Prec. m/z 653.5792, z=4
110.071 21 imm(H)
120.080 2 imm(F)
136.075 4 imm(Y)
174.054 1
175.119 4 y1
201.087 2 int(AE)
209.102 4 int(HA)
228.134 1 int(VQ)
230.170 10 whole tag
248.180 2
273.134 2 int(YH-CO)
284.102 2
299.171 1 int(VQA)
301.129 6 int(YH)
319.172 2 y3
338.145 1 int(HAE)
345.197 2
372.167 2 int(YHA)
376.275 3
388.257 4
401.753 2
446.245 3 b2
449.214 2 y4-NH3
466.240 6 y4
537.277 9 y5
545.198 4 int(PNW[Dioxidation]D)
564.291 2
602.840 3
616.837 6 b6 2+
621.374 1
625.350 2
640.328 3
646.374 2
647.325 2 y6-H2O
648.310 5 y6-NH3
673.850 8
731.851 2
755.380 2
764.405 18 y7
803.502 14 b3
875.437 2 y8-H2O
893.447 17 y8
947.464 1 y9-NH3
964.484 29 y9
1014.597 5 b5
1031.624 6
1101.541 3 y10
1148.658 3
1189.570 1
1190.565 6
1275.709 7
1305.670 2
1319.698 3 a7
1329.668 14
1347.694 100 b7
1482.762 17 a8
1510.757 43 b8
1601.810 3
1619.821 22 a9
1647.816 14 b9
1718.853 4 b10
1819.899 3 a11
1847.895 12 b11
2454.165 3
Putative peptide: [TMT6plex]-SEK[TMT6plex]PNW[Dioxidation]DYHAEVQAFGSR
Conf.: highly likely, 90%
Calculated mass: 2610.2869 Da
Mass error: +0.3 ppm
Share of listed intensity explained: 83%
Bond coverage: 13 of 17
Protein: Large ribosomal subunit protein mL44 (Mrpl44, Q9CY73)
Residues the ladder does not order: S1-E2, P4-N5, V12-Q13, G16-S17

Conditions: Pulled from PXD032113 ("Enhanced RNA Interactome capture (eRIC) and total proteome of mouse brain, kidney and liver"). The biological material was derived from Mus musculus. Experimental condition: strain: C57BL/6J; genotype: wild type. Digestion: trypsin. Analysis was carried out on Orbitrap Fusion Lumos.